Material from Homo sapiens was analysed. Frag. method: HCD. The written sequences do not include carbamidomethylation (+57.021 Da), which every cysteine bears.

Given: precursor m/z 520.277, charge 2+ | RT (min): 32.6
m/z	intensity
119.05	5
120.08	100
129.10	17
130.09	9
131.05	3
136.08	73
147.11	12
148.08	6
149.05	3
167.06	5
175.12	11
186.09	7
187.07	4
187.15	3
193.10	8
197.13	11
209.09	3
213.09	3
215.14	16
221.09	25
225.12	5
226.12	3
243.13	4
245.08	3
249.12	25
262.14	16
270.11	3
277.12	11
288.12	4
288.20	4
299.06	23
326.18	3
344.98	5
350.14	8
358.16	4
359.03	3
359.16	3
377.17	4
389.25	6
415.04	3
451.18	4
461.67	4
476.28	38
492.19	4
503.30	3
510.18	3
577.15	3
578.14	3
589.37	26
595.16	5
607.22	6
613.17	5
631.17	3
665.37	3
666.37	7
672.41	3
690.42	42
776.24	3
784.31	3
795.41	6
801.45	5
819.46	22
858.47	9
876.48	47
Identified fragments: immonium Y = 136.08, y1 = 175.12, GE internal = 187.07, TL-28 internal = 187.15, a2 = 193.10, TL-18 internal = 197.13, TL internal = 215.14, b2 = 221.09, GET-18 internal = 270.11, GET internal = 288.12, y2 = 288.20, b3 = 350.14, y3 = 389.25, b4 = 451.18, y4 = 476.28, y5 = 589.37, y6-18 = 672.41, y6 = 690.42, y7-18 = 801.45, y7 = 819.46, y8-18 = 858.47, y8 = 876.48
Top hit: YGETLSTLR
Conf.: 99%
Mods: none; Chemical formula: C45H74N12O16; Backbone bonds with an ion: 8 of 8; From protein: Kinesin-like protein KIF16B (KIF16B, Q96L93); Location: 342-350; Neutral mass: 1038.539 Da; Stretches of unproven order: none